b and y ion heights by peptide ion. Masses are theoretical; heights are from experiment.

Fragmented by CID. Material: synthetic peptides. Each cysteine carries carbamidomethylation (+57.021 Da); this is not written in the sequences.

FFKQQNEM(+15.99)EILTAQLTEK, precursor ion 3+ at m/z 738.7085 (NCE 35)
[
276.152 = 8 b4^2+
276.155 = 8 y2
295.144 = 3 b2
340.182 = 1 b5^2+
345.195 = 1 y6^2+
377.203 = 11 y3
395.719 = 3 y7^2+
397.203 = 3 b6^2+
423.239 = 5 b3
452.261 = 3 y8^2+
490.287 = 10 y4
535.242 = 6 b8^2+
551.298 = 5 b4
573.324 = 6 y10^2+
599.763 = 23 b9^2+
618.346 = 30 y5
646.842 = 15 y11^2+
656.306 = 52 b10^2+
679.356 = 12 b5
689.383 = 48 y6
711.363 = 20 y12^2+
712.848 = 54 b11^2+
763.371 = 16 b12^2+
768.385 = 6 y13^2+
790.430 = 100 y7
793.399 = 9 b6
798.890 = 18 b13^2+
832.414 = 7 y14^2+
862.919 = 16 b14^2+
896.443 = 12 y15^2+
903.515 = 99 y8
919.461 = 24 b15^2+
922.442 = 12 b7
960.491 = 43 y16^2+
969.985 = 14 b16^2+
1016.599 = 19 y9
1034.025 = 3 y17^2+
1034.506 = 15 b17^2+
1069.477 = 3 b8
1145.641 = 8 y10
1198.520 = 6 b9
1292.677 = 1 y11
1311.604 = 4 b10
1421.719 = 1 y12
1424.688 = 2 b11
1525.736 = 1 b12
1535.762 = 1 y13
1596.773 = 1 b13
]

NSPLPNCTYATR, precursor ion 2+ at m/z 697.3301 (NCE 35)
[
202.082 = 1 b2
276.167 = 1 y2
299.135 = 2 b3
347.204 = 1 y3
386.176 = 1 y6^2+
412.219 = 4 b4
443.198 = 1 y7^2+
491.724 = 19 y8^2+
509.272 = 1 b5
510.267 = 1 y4
548.266 = 1 y9^2+
596.793 = 100 y10^2+
611.315 = 1 y5
623.315 = 1 b6
640.309 = 8 y11^2+
771.345 = 1 y6
783.345 = 1 b7
884.393 = 1 b8
885.388 = 1 y7
982.441 = 40 y8
1047.456 = 1 b9
1095.525 = 2 y9
1118.494 = 1 b10
1192.578 = 5 y10
1219.541 = 1 b11
1279.610 = 1 y11
]

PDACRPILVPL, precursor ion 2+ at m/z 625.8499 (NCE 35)
[
213.087 = 1 b2
229.155 = 45 y2
284.124 = 1 b3
328.223 = 4 y3
349.158 = 1 b6^2+
404.276 = 1 y7^2+
405.700 = 1 b7^2+
441.307 = 1 y4
444.155 = 1 b4
462.242 = 8 b8^2+
484.292 = 1 y8^2+
511.776 = 25 b9^2+
519.810 = 1 y9^2+
554.391 = 1 y5
560.303 = 8 b10^2+
600.256 = 2 b5
651.444 = 1 y6
697.309 = 1 b6
807.545 = 1 y7
810.393 = 3 b7
923.477 = 9 b8
967.576 = 1 y8
1022.545 = 100 b9
1038.613 = 1 y9
1153.640 = 1 y10
]